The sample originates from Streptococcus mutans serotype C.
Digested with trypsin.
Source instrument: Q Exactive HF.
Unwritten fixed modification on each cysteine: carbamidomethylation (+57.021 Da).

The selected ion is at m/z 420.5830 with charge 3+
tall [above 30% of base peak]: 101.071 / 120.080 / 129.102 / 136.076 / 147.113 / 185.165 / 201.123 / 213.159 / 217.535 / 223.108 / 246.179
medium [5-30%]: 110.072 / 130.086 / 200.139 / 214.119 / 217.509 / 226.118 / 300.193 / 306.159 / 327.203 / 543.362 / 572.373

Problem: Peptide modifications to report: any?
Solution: No, there is none to report.

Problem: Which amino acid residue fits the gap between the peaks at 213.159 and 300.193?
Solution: Spacing 87.034 -> serine (S), residue mass 87.032.

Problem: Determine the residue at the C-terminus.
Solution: Lysine [K].

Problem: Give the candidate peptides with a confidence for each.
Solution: VLSYPQVNIVK - 0.99

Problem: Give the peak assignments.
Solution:
  101.071 immonium Q
  129.102 y_1-H2O
  130.086 y_1-NH3
  136.076 immonium Y
  147.113 y_1
  185.165 a_2
  201.123 LS internal
  213.159 b_2
  214.119 VN internal
  226.118 PQ internal
  246.179 y_2
  300.193 b_3
  327.203 VNI internal
  572.373 y_5

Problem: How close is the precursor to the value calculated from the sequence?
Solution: m/z (calc) = 420.5835; error = -1.1 ppm.